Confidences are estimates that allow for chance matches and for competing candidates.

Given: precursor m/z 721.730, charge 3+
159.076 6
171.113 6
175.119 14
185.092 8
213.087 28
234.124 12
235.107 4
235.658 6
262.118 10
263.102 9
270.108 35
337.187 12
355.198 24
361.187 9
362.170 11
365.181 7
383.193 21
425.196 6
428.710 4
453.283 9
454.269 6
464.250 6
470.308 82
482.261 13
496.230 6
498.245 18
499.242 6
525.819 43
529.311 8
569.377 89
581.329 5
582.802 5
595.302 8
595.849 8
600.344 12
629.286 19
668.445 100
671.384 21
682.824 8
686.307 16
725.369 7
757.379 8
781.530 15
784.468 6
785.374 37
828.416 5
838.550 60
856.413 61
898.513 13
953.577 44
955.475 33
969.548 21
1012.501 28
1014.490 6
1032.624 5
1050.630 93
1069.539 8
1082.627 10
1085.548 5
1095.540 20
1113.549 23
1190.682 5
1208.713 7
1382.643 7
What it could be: {"NFVHMGVAVGTPN(deam)GLVVPVVR": 0.99}
Modifications: deamidation on N13 | Calculated mass: 2162.1670 Da | Backbone bonds with an ion: 17 of 20 | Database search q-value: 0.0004 | Measured neutral mass: 2162.168 Da | Stretches of unproven order: N1-F2, P18-V20
Interpreted peaks: {"159.076": "internal GT", "171.113": "internal VA", "175.119": "y1", "185.092": "internal PN(deam)-CO", "213.087": "internal PN(deam)", "234.124": "a2", "235.658": "y4++", "262.118": "b2", "270.108": "internal PN(deam)G", "355.198": "internal VGTP", "361.187": "b3", "383.193": "internal PN(deam)GL", "425.196": "internal VHMG", "428.710": "b8++", "453.283": "y4-NH3", "470.308": "y4", "482.261": "internal PN(deam)GLV", "498.245": "b4", "525.819": "y10++", "569.377": "y5", "581.329": "internal PN(deam)GLVV", "595.849": "y12-H2O++", "629.286": "b5", "668.445": "y6", "682.824": "b14-H2O++", "686.307": "b6", "757.379": "a7", "781.530": "y7", "785.374": "b7", "828.416": "a8", "838.550": "y8", "856.413": "b8", "953.577": "y9", "955.475": "b9", "1012.501": "b10", "1050.630": "y10", "1085.548": "a11", "1095.540": "b11-H2O", "1113.549": "b11", "1190.682": "y12-H2O", "1382.643": "b14"}

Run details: Source species: Paracoccus denitrificans SD1. The sample: material: cells. Proteolysis: trypsin. Note that the data were acquired on Orbitrap Exploris 480 with HCD fragmentation.